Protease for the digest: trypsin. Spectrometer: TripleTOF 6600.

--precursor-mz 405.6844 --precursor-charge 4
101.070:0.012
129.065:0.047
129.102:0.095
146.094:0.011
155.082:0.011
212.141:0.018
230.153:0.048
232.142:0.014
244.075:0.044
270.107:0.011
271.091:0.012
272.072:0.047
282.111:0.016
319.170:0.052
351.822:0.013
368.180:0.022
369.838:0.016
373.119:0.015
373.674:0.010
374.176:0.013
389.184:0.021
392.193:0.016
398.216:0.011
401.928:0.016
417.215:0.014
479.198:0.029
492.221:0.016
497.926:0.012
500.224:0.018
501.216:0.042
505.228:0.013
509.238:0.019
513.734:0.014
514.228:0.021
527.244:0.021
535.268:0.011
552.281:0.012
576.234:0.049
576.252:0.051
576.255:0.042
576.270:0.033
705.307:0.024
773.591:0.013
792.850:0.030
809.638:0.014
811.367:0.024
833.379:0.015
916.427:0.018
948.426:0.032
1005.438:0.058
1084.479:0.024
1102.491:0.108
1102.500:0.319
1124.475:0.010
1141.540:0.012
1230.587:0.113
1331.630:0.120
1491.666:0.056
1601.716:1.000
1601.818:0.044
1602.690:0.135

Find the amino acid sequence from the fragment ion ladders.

Converting the precursor at m/z 405.6844 (4+) to neutral mass gives 1618.708 Da.

Here is the y series, read from the C-terminus and starting from water plus a proton (19.018):
y2 232.142: +213.124 = a mass that would fit G + R, or N + V
y3 319.170: +87.028 = S
y4 479.198: +160.028 = C(+57.02)
y5 576.255: +97.057 = P
y6 705.307: +129.052 = E
y8 948.426: +243.119 = a mass that would fit D + K, or G + W, or R + S
y9 1005.438: +57.012 = G
y10 1102.491: +97.053 = P
y11 1230.587: +128.096 = K
y12 1331.630: +101.043 = T
y13 1491.666: +160.036 = C(+57.02)
MH+ minus the last y ion: 128.05 = Q

Result: QC(cam)TKPG<243.119>EPC(cam)S<213.124>, incomplete where a mass is shown.

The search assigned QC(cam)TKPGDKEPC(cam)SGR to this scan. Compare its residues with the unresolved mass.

243.119 Da is DK, whose residues add up to 243.122.
213.124 Da is GR, whose residues add up to 213.123.
The peptide's calculated mass is 1618.719 Da.

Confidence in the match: 99%
Ions assigned: 1331.630 is y12, 1230.587 is y11, 1102.491 is y10, 1005.438 is y9, 1491.666 is y13, 319.170 is y3, 272.072 is b2-NH3, 501.216 is b4-NH3, 576.255 is y5, 948.426 is y8, 479.198 is y4, 1084.479 is y10-H2O, 705.307 is y6, 368.180 is y10+++, 514.228 is b9-NH3++, 527.244 is int(PGDKE), 500.224 is b4-H2O, 373.119 is b3-NH3, 833.379 is y7, 232.142 is y2, 417.215 is y7++, 513.734 is b9-H2O++, 271.091 is b2-H2O, 1141.540 is b10, 101.070 is a1, 270.107 is int(PGD), 373.674 is y13++++, 1124.475 is b10-NH3